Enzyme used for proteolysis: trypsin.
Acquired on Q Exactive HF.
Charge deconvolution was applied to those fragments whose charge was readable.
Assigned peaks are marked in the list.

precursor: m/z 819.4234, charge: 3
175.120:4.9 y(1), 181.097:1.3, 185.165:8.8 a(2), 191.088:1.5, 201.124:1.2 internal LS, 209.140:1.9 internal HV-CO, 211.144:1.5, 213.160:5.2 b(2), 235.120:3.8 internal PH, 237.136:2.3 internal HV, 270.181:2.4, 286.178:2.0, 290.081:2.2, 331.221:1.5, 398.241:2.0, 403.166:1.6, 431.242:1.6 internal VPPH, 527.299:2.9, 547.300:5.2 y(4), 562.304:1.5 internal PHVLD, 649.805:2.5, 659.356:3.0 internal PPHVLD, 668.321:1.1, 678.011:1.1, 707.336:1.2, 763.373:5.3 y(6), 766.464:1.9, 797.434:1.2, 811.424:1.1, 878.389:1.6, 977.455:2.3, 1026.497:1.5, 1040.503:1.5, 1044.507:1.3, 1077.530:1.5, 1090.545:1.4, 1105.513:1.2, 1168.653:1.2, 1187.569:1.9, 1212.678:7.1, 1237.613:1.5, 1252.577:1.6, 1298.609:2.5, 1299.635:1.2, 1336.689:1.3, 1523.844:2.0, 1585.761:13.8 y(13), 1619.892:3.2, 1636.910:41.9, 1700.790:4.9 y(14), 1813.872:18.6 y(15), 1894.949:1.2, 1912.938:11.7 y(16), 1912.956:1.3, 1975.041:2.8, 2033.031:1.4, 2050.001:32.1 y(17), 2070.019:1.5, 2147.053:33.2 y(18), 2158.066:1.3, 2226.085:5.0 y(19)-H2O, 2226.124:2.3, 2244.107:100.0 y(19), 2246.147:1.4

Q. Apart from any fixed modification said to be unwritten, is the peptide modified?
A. No modification to report.

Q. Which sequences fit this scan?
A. IVPPHVLDHLSQLEDTDRSER 0.99

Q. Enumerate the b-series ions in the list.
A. b2.

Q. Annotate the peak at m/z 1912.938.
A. The peak at m/z 1912.938 is the ion y(16), which here means the last 16 residues (VLDHLSQLEDTDRSER), charge 1+.

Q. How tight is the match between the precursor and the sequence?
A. We calculate m/z 819.4225, so the error is +1.1 ppm.

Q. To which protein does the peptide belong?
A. Neutral metalloproteinase (prtS, A0ABY3Z6J2), residues 5 to 25.